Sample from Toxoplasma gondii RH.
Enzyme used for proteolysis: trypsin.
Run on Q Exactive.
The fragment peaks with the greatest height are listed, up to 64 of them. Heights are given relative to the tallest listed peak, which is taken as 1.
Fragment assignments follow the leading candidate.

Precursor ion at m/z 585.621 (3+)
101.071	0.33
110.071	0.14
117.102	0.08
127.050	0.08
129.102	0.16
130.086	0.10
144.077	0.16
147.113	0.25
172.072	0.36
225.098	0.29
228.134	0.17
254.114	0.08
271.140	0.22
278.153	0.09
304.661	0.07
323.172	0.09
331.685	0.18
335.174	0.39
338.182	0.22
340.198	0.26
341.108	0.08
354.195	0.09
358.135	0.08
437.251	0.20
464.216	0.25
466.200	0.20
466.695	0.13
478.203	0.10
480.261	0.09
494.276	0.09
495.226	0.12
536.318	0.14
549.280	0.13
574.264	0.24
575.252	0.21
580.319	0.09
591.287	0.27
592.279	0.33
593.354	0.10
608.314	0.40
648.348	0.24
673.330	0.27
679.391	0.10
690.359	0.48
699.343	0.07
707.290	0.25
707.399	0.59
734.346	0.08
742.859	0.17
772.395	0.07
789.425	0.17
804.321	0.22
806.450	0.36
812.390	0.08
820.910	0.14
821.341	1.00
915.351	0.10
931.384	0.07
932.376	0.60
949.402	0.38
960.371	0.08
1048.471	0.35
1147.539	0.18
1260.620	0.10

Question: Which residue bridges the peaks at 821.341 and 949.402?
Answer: The residue matching the gap of 128.061 is glutamine (Q), residue mass 128.059.

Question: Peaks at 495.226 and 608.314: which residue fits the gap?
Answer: The difference is 113.088, which corresponds to leucine or isoleucine (L/I), residue mass 113.084.

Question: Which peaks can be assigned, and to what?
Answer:
y1+ 147.113
y2+ 278.153
y3+ 335.174
y4+ 464.216
y5+ 592.279
y7+ 821.341
y8+ 949.402
y9+ 1048.471
y10+ 1147.539
y11+ 1260.620
y12++ 699.343
y13++ 742.859
y15++ 820.910
b2+ 172.072
b3+ 271.140
b5+ 495.226
b6+ 608.314
b6++ 304.661
b7++ 354.195
b8+ 806.450
y1-H2O+ 129.102
y1-NH3+ 130.086
y5-NH3+ 575.252
y7-NH3+ 804.321
y8-H2O+ 931.384
y8-NH3+ 932.376
y8-H2O++ 466.200
y8-NH3++ 466.695
y13-NH3++ 734.346
y15-NH3++ 812.390
b3-NH3+ 254.114
b5-NH3+ 478.203
b6-NH3+ 591.287
b7-NH3+ 690.359
b8-NH3+ 789.425
a2+ 144.077
a6+ 580.319
internal SH 225.098
internal VQ 228.134
internal SHL 338.182
internal QND 358.135
internal VSHL 437.251
immonium Q 101.071
immonium H 110.071

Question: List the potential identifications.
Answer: {"NGVSHLVVQNDQEGMK": "99%"}

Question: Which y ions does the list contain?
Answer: y1, y2, y3, y4, y5, y7, y8, y9, y10, y11, y12, y13 and y15.

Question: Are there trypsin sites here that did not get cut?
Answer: Zero.

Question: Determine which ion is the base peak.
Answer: Peak at m/z 821.341, assigned y7+: the last 7 residues (NDQEGMK), charge 1+.

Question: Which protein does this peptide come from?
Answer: Acetyl-CoA carboxylase ACC1 (TGVEG_221320, B9QH60), residues 2172 to 2187 (shared; other genes: 1).